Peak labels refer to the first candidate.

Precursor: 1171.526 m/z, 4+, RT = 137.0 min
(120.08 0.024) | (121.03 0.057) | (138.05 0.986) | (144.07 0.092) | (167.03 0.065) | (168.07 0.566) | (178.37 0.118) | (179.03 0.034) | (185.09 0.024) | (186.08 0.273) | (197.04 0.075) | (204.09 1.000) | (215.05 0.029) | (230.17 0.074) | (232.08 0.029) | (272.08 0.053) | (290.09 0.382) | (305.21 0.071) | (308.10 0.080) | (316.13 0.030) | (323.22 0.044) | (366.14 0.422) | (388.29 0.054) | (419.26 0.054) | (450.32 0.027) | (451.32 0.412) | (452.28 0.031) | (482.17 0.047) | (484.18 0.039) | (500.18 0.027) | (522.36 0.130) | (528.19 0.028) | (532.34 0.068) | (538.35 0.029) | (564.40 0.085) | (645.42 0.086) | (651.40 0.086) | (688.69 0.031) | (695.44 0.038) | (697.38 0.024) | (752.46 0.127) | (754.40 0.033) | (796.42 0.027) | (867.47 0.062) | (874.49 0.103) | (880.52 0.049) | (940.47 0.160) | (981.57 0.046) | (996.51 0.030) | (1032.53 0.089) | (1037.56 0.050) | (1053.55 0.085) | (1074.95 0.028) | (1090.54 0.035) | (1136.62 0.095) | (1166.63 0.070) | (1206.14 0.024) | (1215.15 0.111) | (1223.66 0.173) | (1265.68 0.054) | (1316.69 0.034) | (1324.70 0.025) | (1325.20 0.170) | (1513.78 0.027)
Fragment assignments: nothing assigned
Sequence: no reliable match
Precursor neutral mass: 4682.075 Da

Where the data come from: Sample source (organism): Mus musculus. The peptides result from digestion with trypsin. Acquisition: HCD on Orbitrap Fusion Lumos.